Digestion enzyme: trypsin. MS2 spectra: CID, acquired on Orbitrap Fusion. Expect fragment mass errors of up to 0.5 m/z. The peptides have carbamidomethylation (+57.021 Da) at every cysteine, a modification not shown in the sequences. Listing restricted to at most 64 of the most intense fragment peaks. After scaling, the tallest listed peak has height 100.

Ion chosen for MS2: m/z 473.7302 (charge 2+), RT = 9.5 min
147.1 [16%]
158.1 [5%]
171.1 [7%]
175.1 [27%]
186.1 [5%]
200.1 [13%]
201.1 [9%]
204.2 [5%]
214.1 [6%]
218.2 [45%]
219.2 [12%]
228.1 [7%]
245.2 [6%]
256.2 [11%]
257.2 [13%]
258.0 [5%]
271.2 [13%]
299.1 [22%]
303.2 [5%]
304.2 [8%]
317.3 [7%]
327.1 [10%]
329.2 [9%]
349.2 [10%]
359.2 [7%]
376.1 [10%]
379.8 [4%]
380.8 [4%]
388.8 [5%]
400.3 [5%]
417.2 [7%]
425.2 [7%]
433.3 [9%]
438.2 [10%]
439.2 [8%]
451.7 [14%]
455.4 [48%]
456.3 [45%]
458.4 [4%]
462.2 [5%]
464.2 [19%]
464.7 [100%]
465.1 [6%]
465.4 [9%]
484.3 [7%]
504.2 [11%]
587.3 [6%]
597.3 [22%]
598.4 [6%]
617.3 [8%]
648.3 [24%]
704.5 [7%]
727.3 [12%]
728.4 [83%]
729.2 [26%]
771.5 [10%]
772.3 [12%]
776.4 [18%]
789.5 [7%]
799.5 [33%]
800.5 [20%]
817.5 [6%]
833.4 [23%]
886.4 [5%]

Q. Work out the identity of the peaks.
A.
158.1 → y1-NH3
171.1 → b2
175.1 → y1
200.1 → a3
228.1 → b3
271.2 → a4
299.1 → b4
304.2 → y2
388.8 → y7^2
417.2 → y8^2
433.3 → y3
464.7 → precursor-H2O^2
648.3 → y5
772.3 → b8
776.4 → y7
833.4 → y8

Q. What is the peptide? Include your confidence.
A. IGGASQEER, probability 0.99

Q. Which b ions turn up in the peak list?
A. b2, b3, b4 and b8.

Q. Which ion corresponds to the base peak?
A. m/z 464.7 corresponds to precursor-H2O^2, i.e. the whole peptide after loss of water.

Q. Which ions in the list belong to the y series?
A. y1, y2, y3, y5, y7 and y8.

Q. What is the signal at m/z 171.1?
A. mz=171.1; ion=b2; description=the first 2 residues (IG), charge 1+